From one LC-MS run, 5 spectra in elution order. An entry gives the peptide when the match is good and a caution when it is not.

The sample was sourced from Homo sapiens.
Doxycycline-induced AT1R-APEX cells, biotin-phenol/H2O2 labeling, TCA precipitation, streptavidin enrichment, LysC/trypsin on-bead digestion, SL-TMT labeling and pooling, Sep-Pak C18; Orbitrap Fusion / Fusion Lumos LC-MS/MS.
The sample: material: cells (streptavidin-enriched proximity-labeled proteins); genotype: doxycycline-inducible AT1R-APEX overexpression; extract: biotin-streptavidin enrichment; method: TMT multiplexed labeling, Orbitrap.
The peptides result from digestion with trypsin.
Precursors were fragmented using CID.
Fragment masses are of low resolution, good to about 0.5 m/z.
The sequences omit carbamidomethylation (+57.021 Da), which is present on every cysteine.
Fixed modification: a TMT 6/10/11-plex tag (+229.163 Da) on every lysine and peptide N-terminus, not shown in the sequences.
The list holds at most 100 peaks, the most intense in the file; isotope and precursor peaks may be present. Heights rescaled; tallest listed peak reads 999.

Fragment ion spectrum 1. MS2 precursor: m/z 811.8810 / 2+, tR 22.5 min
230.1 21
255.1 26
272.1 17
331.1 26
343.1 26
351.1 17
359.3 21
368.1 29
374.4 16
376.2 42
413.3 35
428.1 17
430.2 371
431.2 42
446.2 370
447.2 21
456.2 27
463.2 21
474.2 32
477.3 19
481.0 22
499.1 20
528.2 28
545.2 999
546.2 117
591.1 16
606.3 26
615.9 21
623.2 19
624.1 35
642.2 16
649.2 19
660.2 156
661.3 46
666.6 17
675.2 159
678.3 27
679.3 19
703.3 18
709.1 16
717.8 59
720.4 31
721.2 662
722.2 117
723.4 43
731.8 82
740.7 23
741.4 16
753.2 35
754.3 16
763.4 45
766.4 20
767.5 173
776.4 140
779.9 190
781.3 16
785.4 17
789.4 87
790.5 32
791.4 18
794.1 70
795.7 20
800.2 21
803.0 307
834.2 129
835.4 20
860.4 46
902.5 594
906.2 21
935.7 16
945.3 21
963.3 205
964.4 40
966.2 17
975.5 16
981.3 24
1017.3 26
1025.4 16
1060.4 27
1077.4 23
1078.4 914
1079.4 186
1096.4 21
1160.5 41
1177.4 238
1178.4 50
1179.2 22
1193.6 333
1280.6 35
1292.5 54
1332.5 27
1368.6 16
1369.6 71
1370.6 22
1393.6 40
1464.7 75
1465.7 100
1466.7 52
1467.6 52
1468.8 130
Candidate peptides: {"TDCDIEDDRLAA": "99%"}
Modifications: only the fixed ones
Monoisotopic mass: 1621.7457 Da
Share of listed intensity explained: 76%
Neutral mass: 1621.747 Da
Fragment annotation: 331.1 b1; 413.3 y4-17; 430.2 y4; 431.2 y4 isotope; 446.2 b2; 447.2 b2 isotope; 528.2 y5-17; 545.2 y5; 546.2 y5 isotope; 606.3 b3; 660.2 y6; 661.3 y6 isotope; 675.2 b9(2+); 721.2 b4; 722.2 b4 isotope; 731.8 b10(2+); 767.5 b11(2+); 789.4 y7; 790.5 y7 isotope; 803.0 precursor-18(2+); 834.2 b5; 835.4 b5 isotope; 902.5 y8; 945.3 b6-18; 963.3 b6; 964.4 b6 isotope; 1017.3 y9; 1060.4 b7-18; 1078.4 b7; 1079.4 b7 isotope; 1160.5 y10-17; 1177.4 y10; 1178.4 y10 isotope; 1193.6 b8; 1292.5 y11; 1332.5 b9-17

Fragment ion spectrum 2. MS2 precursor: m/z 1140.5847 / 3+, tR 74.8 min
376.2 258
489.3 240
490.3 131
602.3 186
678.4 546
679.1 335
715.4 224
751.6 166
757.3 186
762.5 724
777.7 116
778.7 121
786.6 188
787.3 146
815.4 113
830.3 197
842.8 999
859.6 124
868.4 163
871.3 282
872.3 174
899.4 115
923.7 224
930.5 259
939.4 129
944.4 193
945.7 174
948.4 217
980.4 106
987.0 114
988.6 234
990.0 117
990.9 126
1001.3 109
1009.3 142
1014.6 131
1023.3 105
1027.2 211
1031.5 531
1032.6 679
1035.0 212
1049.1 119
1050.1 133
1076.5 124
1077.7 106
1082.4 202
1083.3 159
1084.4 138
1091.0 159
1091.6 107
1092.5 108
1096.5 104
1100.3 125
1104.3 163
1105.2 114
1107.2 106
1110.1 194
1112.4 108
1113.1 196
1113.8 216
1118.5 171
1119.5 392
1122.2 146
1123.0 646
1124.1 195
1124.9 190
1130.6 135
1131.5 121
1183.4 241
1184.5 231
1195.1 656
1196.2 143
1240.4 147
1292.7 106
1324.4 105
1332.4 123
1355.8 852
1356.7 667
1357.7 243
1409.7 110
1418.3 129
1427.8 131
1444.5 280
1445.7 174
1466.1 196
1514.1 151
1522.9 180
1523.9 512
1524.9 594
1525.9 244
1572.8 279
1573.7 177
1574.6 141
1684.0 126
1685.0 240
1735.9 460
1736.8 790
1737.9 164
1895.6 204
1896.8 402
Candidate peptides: {"LLEGDGGPNTGGM[Oxidation]GAYCPAPQVSNDLLLK as its M+1 isotope": "55%", "LLEGDGGPN[Deamidated]TGGM[Oxidation]GAYCPAPQVSNDLLLK": "25%", "LLEGDGGPNTGGM[Oxidation]GAYCPAPQ[Deamidated]VSNDLLLK": "5%"}
Neutral mass: 3418.732 Da (M+1 peak)
Fragment annotation for the leading candidate: 376.2 y1; 489.3 y2; 602.3 y3; 678.4 y10(2+); 715.4 y4; 751.6 b14(2+); 757.3 b5; 762.5 y12(2+); 830.3 y5; 842.8 y13(2+); 868.4 b16(2+); 871.3 b7; 872.3 b7 isotope; 939.4 b17-18(2+); 944.4 y6; 948.4 b17(2+); 1014.6 y7-17; 1031.5 y7; 1032.6 b19(2+); 1082.4 b9; 1083.3 b9 isotope; 1118.5 y19(2+); 1130.6 y8; 1131.5 y8 isotope; 1183.4 b10; 1240.4 b11; 1355.8 y10; 1356.7 y10 isotope; 1444.5 b13; 1445.7 b13 isotope; 1523.9 y12; 1524.9 y12 isotope; 1572.8 b15; 1573.7 b15 isotope; 1684.0 y13; 1735.9 b16; 1895.6 b17

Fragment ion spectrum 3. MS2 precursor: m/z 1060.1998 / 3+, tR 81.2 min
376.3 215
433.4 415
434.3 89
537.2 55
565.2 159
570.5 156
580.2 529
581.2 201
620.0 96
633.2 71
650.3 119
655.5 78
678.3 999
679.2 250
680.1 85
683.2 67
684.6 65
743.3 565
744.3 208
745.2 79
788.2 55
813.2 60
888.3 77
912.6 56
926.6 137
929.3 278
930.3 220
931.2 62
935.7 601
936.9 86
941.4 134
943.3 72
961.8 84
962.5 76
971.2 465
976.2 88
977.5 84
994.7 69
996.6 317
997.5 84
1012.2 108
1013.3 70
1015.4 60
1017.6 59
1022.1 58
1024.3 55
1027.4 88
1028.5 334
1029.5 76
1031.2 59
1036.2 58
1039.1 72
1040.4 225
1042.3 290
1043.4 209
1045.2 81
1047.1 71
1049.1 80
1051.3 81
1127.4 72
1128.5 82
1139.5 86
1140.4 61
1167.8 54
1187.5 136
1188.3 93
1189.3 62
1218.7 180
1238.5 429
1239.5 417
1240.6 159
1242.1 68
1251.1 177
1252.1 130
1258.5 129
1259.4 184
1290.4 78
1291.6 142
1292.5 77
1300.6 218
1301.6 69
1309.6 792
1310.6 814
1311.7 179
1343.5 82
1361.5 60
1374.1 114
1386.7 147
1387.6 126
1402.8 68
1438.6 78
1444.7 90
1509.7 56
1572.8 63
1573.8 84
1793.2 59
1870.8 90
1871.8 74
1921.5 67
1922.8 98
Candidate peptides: {"N[Deamidated]GYIPSNYVAPADSIQAEEWYFGK": "95%"}
Modifications: deamidation on N1
Monoisotopic mass: 3177.5701 Da
Share of listed intensity explained: 61%
Neutral mass: 3177.578 Da
Fragment annotation: 376.3 y1; 433.4 y2; 434.3 y2 isotope; 537.2 a3; 565.2 b3; 580.2 y3; 581.2 y3 isotope; 650.3 a4; 678.3 b4; 679.2 b4 isotope; 743.3 y4; 744.3 y4 isotope; 929.3 y5; 935.7 y14(2+); 971.2 y15(2+); 996.6 b17(2+); 1040.4 y6-18; 1139.5 b8; 1140.4 b8 isotope; 1187.5 y7; 1218.7 b20(2+); 1238.5 b9; 1239.5 b9 isotope; 1242.1 y20-18(2+); 1251.1 y20(2+); 1258.5 y8; 1291.6 b10-18; 1300.6 b21(2+); 1309.6 b10; 1310.6 b10 isotope; 1374.1 b22(2+); 1386.7 y9; 1387.6 y9 isotope

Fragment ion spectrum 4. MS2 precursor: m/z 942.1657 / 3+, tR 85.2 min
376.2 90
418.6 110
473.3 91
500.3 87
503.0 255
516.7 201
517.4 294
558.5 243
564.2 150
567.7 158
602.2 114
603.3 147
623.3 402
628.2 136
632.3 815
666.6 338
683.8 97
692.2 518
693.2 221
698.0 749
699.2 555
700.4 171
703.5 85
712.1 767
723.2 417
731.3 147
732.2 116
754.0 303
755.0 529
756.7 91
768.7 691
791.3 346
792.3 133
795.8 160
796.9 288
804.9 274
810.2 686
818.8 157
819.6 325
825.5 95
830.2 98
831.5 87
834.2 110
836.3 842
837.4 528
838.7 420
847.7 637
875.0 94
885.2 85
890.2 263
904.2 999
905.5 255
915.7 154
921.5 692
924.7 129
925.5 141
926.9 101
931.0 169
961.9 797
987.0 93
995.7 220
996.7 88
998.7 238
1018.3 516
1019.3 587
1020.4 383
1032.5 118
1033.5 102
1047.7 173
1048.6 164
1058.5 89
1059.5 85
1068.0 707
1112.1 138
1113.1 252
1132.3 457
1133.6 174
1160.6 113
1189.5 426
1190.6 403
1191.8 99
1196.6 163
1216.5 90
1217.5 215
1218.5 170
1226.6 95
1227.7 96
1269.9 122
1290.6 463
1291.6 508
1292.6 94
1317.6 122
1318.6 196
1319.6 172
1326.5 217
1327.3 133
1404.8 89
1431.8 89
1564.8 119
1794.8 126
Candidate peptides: {"LQ[Deamidated]VEHPVTEMITGTDLVEWQLR": "75%"}
Neutral mass: 2823.475 Da
Fragment annotation: 517.4 b7(2+); 567.7 b8(2+); 602.2 y4; 632.3 b9(2+); 698.0 b10(2+); 731.3 y5; 804.9 b12(2+); 875.0 b14-18(2+); 925.5 y7-18; 1047.7 b17(2+); 1058.5 y8; 1112.1 b18(2+); 1216.5 y10; 1317.6 y11

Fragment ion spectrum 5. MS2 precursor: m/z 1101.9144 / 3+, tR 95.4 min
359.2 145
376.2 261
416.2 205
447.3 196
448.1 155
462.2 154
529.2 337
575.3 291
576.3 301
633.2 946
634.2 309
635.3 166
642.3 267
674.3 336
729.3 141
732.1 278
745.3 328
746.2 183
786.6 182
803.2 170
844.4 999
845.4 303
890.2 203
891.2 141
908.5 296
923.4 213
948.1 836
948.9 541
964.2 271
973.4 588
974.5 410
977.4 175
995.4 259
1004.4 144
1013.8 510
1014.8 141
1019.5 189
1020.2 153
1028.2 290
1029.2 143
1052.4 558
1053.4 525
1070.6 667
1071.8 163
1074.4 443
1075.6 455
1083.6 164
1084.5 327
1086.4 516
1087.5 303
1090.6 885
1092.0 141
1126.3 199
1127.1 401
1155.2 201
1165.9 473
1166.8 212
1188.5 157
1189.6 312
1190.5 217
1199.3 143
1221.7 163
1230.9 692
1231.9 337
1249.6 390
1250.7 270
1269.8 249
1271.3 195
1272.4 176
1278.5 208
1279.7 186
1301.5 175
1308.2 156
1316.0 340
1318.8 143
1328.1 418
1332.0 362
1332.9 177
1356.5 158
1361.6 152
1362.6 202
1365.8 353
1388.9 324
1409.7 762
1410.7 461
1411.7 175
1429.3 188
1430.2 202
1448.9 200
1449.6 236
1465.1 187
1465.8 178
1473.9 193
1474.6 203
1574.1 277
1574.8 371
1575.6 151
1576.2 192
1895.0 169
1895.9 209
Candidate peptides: {"EGILSDEIYCPPETAVLLGSYAVQAK, carrying a sodium ion in place of a proton (+21.982 Da) at an undetermined site": "90%"}
Neutral mass: 3302.721 Da
Fragment annotation: 359.2 b1 or y1-17; 376.2 y1; 416.2 b2; 447.3 y2; 529.2 b3; 575.3 y3; 642.3 b4; 674.3 y4; 729.3 b5; 745.3 y5; 746.2 y5 isotope; 844.4 b6; 845.4 b6 isotope; 908.5 y6; 948.1 y16(2+); 964.2 b15(2+); 973.4 b7; 974.5 b7 isotope; 995.4 y7; 1004.4 b16-18(2+); 1013.8 b16(2+); 1028.2 y17(2+); 1052.4 y8; 1086.4 b8; 1087.5 b8 isotope; 1155.2 b19(2+); 1165.9 y19(2+) or y9; 1189.6 b20-18(2+); 1230.9 y20(2+); 1249.6 b9; 1250.7 b9 isotope; 1271.3 b21-18(2+); 1278.5 y10; 1316.0 b22(2+); 1332.0 y22(2+); 1409.7 b10; 1410.7 b10 isotope; 1429.3 b24(2+); 1448.9 y12; 1895.0 y16; 1895.9 y16 isotope